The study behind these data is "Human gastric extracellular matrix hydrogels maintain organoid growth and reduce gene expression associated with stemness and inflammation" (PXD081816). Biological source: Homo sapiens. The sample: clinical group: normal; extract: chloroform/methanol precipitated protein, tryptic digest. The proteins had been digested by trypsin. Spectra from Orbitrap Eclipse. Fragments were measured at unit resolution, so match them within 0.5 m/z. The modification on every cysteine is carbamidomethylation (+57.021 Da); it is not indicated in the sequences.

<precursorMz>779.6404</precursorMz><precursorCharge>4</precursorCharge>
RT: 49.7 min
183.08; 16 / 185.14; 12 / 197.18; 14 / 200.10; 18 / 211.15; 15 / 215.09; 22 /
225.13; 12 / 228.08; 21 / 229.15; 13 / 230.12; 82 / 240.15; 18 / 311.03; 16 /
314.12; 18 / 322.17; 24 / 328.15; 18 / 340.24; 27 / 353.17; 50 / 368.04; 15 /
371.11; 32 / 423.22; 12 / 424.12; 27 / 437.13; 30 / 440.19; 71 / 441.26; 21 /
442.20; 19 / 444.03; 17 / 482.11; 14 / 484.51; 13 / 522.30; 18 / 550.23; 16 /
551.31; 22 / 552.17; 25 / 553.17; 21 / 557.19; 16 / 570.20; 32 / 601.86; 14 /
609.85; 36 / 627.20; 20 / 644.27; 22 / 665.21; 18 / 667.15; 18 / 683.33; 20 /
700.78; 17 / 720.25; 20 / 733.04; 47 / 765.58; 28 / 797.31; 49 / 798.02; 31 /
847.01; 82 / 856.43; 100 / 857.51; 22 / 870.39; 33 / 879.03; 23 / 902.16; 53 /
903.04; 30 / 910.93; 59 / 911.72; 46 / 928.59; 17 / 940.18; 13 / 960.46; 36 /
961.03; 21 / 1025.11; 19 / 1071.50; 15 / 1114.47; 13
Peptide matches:
- ELQAQLQEQQVQVEMDM(+15.99)SKPDLTAALR (very likely)
- ELQAQLQEQQVQVEM(+15.99)DMSKPDLTAALR (long shot)
These differ only in where the modification sits.
Mods: oxidation on M17 | Theoretical neutral mass: 3114.5325 Da | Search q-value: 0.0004 | Taxon: Homo sapiens | Neutral mass: 3114.532 Da | Residues the ladder does not order: E1-Q3, A4-Q5, Q7-Q10, M15-D16, S18-K19, P20-D21, L22-R27
Matched peaks (first sequence): 215.09 [a2], 225.13 [b2-H2O], 353.17 [b3-H2O], 371.11 [b3], 424.12 [b4-H2O], 552.17 [b5-H2O], 570.20 [b5], 609.85 [y11^2], 644.27 [y6], 665.21 [b6-H2O], 683.33 [b6], 733.04 [y13^2], 797.31 [y14^2], 847.01 [y15^2], 856.43 [y8], 857.51 [y8 M+1], 910.93 [y16^2], 960.46 [y17^2], 1071.50 [y10]